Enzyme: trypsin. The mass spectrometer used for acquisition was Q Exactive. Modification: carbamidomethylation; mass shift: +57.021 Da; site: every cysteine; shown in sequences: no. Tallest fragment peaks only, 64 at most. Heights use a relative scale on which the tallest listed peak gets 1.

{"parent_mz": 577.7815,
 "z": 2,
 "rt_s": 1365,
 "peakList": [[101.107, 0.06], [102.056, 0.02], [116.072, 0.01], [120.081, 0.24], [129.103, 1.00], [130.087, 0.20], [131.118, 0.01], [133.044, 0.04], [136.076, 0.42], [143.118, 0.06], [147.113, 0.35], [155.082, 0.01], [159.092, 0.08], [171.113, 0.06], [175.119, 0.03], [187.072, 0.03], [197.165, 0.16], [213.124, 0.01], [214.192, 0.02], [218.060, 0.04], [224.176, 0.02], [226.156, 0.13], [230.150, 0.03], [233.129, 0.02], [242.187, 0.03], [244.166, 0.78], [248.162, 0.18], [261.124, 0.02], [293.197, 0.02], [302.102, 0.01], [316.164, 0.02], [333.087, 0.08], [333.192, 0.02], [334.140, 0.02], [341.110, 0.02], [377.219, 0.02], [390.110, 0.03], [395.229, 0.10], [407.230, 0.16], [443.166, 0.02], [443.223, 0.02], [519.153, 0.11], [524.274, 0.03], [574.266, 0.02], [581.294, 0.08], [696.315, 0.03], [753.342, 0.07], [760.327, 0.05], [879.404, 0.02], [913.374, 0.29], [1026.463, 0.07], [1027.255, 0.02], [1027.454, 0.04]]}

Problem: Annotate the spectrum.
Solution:
- y1 +K, 147.113
- y2 +T, 248.162
- y3 +F, 395.229
- y4 +E, 524.274
- y5 +G, 581.294
- y6 +D, 696.315
- y7 +G, 753.342
- y8 +C, 913.374
- y9 +I, 1026.463
- b2 +KI, 242.187
- b5 +CGD, 574.266
- b7 +GE, 760.327
- y1-H2O, 129.103
- y1-NH3, 130.087
- y2-H2O, 230.150
- y3-H2O, 377.219
- b2-H2O, 224.176
- a1, 101.107
- a2, 214.192
- int(CGD), 333.087
- int(GEF), 334.140
- int(CGDG), 390.110
- imm(E), 102.056
- imm(F), 120.081
- imm(C(cam)), 133.044

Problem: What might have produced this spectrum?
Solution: KICGDGEFTK [0.99]

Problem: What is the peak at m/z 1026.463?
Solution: m/z 1026.463 is labelled y9, which refers to the last 9 residues (ICGDGEFTK), charge 1+.